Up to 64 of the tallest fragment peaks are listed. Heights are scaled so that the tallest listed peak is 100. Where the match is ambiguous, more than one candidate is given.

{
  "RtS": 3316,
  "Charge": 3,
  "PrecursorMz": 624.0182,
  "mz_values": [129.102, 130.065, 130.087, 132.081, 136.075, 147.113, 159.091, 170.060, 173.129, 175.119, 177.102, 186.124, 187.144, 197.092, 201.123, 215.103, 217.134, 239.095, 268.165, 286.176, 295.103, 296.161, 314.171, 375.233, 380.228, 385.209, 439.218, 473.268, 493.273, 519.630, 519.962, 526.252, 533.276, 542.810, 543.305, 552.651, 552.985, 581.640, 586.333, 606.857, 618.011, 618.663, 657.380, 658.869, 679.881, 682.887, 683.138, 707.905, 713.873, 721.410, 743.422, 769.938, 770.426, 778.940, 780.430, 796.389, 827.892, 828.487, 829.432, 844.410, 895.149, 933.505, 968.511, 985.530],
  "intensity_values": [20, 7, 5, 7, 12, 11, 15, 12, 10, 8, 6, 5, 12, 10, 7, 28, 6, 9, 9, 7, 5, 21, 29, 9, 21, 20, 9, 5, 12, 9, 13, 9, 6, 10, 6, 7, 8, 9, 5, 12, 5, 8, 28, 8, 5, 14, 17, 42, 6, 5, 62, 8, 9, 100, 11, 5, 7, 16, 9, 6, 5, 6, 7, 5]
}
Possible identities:
* [+42.0106]-ATVAATTKVPEIRDVTR (0.99)
Modifications: acetylation on the N-terminus | Elemental formula: C80H140N24O27 | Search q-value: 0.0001 | Protein: RuvB-like 2 (Ruvbl2, Q9WTM5) | Protein's organism: Mus musculus | Observed mass: 1869.033 Da | Residues whose order the peaks leave open: P10-E11, I12-D14, V15-T16
Matched peaks:
mz,ion
173.129,internal TV-CO
175.119,y1
197.092,b2-H2O
201.123,internal TV
215.103,b2
286.176,a3
296.161,b3-H2O
314.171,b3
375.233,y3
380.228,y6^2+
385.209,b4
493.273,y8^2+
519.630,y14^3+
519.962,y14^3+ isotope
542.810,y9^2+
552.651,y15^3+
552.985,y15^3+ isotope
586.333,y16^3+
606.857,y10^2+
618.011,precursor-H2O^3+
657.380,y11^2+
707.905,y12^2+
743.422,y13^2+
769.938,y14-H2O^2+
770.426,y14-NH3^2+
778.940,y14^2+
968.511,y8-NH3
985.530,y8

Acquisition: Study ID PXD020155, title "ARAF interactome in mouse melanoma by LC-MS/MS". Source species: Mus musculus. Sample conditions: strain: NRAS-mutated mouse melanoma cells; material: cultured melanoma cells; medium: HAM F-12 with 10% fetal bovine serum; extract: anti-ARAF immunoprecipitation, on-bead tryptic digest. Proteolysis was carried out with trypsin. Instrument used: Q Exactive HF-X. Fragmentation used: HCD.